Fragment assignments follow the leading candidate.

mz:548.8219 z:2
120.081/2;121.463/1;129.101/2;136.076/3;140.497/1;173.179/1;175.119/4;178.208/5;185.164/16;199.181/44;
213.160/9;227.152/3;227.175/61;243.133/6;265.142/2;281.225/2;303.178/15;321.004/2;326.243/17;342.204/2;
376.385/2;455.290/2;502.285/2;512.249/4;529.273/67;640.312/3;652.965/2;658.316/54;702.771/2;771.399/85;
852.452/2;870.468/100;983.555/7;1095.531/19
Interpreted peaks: 175.119 = y1, 185.164 = internal LV-CO, 199.181 = a2, 213.160 = internal LV, 227.175 = b2, 243.133 = internal IE, 265.142 = y4^2+, 303.178 = y2, 326.243 = b3, 342.204 = internal VIE, 455.290 = internal LVIE, 512.249 = y4-NH3, 529.273 = y4, 658.316 = y5, 771.399 = y6, 852.452 = y7-H2O, 870.468 = y7, 983.555 = y8
Suggested sequence: LLVIEPEQR, probability 99%
Modifications: none | Molecular formula: C49H85N13O15 | Mass error: +0.4 ppm | Bonds covered: 7 of 8 | Source protein: Aurora kinase (LOC113508823, A0A7E5X4Y6) | Protein positions: 309-317 | Protein's organism: Trichoplusia ni | Observed mass: 1095.629 Da

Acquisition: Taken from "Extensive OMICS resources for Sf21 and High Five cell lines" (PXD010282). The study's record names Spodoptera frugiperda and Trichoplusia ni. Conditions of this sample: strain: High Five; material: cells; extract: tryptic peptides, high pH reversed-phase prefractionated; method: MaxQuant Andromeda peak list, HCD FTMS. Peptides were generated by digestion with trypsin. These are deconvoluted peaks, so an ion of higher charge, the precursor included, can appear at its 1+ m/z.